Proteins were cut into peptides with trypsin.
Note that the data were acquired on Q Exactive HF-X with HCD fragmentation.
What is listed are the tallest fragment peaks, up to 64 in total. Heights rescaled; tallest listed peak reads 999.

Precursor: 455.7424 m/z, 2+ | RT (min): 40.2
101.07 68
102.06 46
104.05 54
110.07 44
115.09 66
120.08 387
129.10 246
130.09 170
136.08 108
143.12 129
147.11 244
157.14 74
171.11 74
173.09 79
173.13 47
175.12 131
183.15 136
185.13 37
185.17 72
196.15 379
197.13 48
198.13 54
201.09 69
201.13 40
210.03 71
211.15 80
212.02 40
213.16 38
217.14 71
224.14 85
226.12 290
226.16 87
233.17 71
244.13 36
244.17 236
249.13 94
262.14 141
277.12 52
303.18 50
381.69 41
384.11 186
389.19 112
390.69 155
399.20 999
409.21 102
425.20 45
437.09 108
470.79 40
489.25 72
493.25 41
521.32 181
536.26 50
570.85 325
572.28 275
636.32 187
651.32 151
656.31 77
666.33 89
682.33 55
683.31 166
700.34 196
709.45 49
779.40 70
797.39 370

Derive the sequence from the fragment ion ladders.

Precursor record: m/z 455.7424 | charge 2+ | neutral mass 909.470 Da.

y ladder as read from the C-terminus, with water plus a proton (19.018) as the base:
y1 147.11: +128.09 = K
y2 262.14: +115.03 = D
y3 409.21: +147.07 = F
y4 572.28: +163.07 = Y
y5 700.34: +128.06 = Q
y6 797.39: +97.05 = P
Final y -> MH+: 113.09 = L/I

Matched to LPQYFDK, 909.460 Da calc. Note that the steps do not separate L from I.

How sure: 99%
Peak identities: y(6)++ 399.20; immonium F 120.08; y(6) 797.39; int PQ 226.12; y(4) 572.28; y(1)-H2O 129.10; y(1) 147.11; y(5) 700.34; y(1)-NH3 130.09; y(5)-NH3 683.31; y(6)-NH3++ 390.69; y(2) 262.14; a(2) 183.15; int PQY 389.19; immonium Y 136.08; y(3) 409.21; b(2) 211.15; immonium Q 101.07; y(5)-H2O 682.33; int PQ-CO 198.13; int PQYF 536.26; y(2)-H2O 244.13